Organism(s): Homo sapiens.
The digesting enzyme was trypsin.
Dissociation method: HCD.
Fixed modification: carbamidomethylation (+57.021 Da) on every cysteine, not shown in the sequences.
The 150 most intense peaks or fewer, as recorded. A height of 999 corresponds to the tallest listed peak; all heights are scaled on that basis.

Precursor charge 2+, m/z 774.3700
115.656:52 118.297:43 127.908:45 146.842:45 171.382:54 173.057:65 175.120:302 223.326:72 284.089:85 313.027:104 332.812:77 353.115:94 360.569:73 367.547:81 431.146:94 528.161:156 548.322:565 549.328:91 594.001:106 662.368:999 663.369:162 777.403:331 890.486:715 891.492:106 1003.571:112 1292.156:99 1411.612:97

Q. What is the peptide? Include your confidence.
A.
* N(deam)GEENIIDNPYLR: probable

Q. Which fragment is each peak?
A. [(175.120, "y1 +R"), (548.322, "y4 +PYL"), (662.368, "y5 +N"), (777.403, "y6 +D"), (890.486, "y7 +I"), (1003.571, "y8 +I"), (173.057, "b2 +N(deam)G"), (431.146, "b4 +EE"), (284.089, "b3-H2O"), (528.161, "b5-NH3"), (549.328, "y4 isotope"), (663.369, "y5 isotope"), (891.492, "y7 isotope")]

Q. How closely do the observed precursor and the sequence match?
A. The calculated m/z is 774.3705, so the error is -0.6 ppm.

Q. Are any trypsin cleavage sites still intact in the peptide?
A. None.

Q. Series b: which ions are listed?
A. b2 and b4.